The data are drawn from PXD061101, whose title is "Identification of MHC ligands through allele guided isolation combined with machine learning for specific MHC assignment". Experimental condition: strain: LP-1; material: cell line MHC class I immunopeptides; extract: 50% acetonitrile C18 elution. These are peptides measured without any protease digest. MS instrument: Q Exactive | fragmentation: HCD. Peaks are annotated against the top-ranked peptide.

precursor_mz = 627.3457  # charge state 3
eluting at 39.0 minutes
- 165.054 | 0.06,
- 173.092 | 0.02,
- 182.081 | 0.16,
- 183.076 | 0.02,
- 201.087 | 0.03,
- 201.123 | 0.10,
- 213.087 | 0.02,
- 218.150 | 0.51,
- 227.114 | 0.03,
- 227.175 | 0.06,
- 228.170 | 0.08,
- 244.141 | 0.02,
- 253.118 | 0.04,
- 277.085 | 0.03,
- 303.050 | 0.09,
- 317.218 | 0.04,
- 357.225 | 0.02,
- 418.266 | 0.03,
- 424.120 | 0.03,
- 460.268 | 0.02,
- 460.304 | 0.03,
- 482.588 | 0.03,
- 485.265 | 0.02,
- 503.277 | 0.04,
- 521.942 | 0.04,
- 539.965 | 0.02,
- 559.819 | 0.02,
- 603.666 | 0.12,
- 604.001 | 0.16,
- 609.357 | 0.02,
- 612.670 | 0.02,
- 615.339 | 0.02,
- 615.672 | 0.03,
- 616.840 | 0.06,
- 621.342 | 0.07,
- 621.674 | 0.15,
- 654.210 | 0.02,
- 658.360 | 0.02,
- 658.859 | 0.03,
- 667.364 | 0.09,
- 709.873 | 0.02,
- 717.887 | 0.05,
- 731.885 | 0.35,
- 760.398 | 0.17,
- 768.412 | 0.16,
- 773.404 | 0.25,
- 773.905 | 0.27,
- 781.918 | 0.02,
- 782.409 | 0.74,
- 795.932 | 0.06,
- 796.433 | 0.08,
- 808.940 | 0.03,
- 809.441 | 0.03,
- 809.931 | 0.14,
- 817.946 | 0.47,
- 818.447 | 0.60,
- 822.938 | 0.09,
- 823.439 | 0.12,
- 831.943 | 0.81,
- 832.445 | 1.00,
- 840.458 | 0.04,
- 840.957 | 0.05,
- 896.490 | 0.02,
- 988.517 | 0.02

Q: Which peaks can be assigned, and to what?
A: [(218.150, "y2 +KA"), (317.218, "y3 +V"), (418.266, "y4 +T"), (244.141, "b2 +SR"), (357.225, "b6^2"), (503.277, "b8^2 +YE"), (559.819, "b9^2 +L"), (616.840, "b10^2 +N"), (667.364, "b11^2 +T"), (731.885, "b12^2 +E"), (782.409, "b13^2 +T"), (831.943, "b14^2 +V"), (201.123, "y2-NH3"), (227.114, "b2-NH3"), (988.517, "b8-NH3"), (658.360, "b11-H2O^2"), (773.404, "b13-H2O^2"), (822.938, "b14-H2O^2"), (621.342, "parent-H2O^3"), (621.674, "parent-NH3^3"), (228.170, "int. VK"), (658.859, "b11-H2O^2 iso1"), (773.905, "b13-H2O^2 iso1"), (823.439, "b14-H2O^2 iso1"), (832.445, "b14^2 iso1")]

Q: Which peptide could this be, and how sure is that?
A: SRTVIRYELNTETVKA
P(correct): 99%
Lower-ranked matches: none

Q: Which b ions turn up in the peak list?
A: b2, b6, b8, b9, b10, b11, b12, b13 and b14.

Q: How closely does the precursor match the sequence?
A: Calculation gives m/z 627.3461, hence an error of -0.6 ppm.

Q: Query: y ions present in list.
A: y2, y3 and y4.

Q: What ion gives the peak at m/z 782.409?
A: At m/z 782.409: b13^2, corresponding to the first 13 residues (SRTVIRYELNTET), charge 2+.